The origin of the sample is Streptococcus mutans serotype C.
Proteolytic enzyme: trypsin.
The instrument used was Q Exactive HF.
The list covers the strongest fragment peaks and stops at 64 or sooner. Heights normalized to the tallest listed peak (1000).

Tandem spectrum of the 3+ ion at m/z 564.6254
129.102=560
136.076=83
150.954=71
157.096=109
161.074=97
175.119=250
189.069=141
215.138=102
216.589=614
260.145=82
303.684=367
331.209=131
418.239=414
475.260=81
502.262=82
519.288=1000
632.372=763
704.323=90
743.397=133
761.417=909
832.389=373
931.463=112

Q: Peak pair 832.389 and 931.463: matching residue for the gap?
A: The difference is 99.074, which corresponds to valine (V), residue mass 99.068.

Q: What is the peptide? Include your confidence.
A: MKIESDQVEITSGVR (98%)

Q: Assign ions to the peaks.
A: y5 = 519.288, y7 = 761.417, y6 = 632.372, GV-CO internal = 129.102, y4 = 418.239, b7 = 832.389, y1 = 175.119, y7-H2O = 743.397, y3 = 331.209, b8 = 931.463, GV internal = 157.096, IT internal = 215.138, b6 = 704.323, b4 = 502.262, b2 = 260.145

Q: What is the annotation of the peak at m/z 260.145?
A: m/z 260.145 is b2: the first 2 residues (MK), charge 1+.

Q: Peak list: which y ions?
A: y1, y3, y4, y5, y6 and y7.